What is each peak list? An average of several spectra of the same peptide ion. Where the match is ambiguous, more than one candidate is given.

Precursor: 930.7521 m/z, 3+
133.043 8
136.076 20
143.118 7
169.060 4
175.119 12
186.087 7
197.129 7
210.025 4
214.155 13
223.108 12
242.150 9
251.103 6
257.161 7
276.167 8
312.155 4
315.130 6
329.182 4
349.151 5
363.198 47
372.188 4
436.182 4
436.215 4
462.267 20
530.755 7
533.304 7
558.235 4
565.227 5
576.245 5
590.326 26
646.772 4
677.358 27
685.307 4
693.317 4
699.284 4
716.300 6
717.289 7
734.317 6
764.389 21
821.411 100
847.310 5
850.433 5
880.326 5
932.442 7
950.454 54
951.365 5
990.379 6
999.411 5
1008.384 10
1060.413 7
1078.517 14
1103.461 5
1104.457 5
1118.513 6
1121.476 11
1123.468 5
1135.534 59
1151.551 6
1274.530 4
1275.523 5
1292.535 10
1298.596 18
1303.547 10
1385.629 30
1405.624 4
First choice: QISSC[+57.0215]GTGC[+57.0215]GIGGGISYGQEGSSGAVSTR (firm)
Matched intensity: 87%
Backbone bonds with an ion: 22 of 28
Protein match: Keratin-associated protein 1-5 (KRTAP1-5, Q9BYS1)
Taxon: Homo sapiens
Assigned peaks:
m/z 821.41: y9
m/z 1135.53: y12
m/z 950.45: y10
m/z 363.20: y3
m/z 1385.63: y14
m/z 677.36: y7
m/z 590.33: y6
m/z 764.39: y8
m/z 136.08: Imm-Y
m/z 462.27: y4
m/z 1298.60: y13
m/z 1078.52: y11
m/z 214.16: a2
m/z 175.12: y1
m/z 223.11: internal SY-CO
m/z 1121.48: b11
m/z 1008.38: b10
m/z 1292.54: b14
m/z 242.15: b2
m/z 133.04: Imm-C(cam)
m/z 276.17: y2
m/z 717.29: b7-NH3
m/z 533.30: y5
m/z 530.76: y11-H2O++
m/z 186.09: internal GQ
m/z 932.44: y10-H2O
m/z 990.38: b10-H2O
m/z 251.10: internal SY
m/z 315.13: internal GQE
m/z 1118.51: y12-NH3
m/z 716.30: b7-H2O
m/z 734.32: b7
m/z 1104.46: b11-H2O iso1
m/z 349.15: internal YGQ
m/z 1103.46: b11-H2O
m/z 951.37: b9
m/z 1275.52: b14-H2O iso1
m/z 576.25: b5
m/z 312.16: b3-NH3
m/z 558.24: b5-H2O
m/z 1274.53: b14-H2O
m/z 329.18: b3
m/z 436.18: internal SYGQ
m/z 693.32: y14++
m/z 1405.62: b15

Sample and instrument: The biological material was derived from Homo sapiens. Spectra were acquired by HCD fragmentation.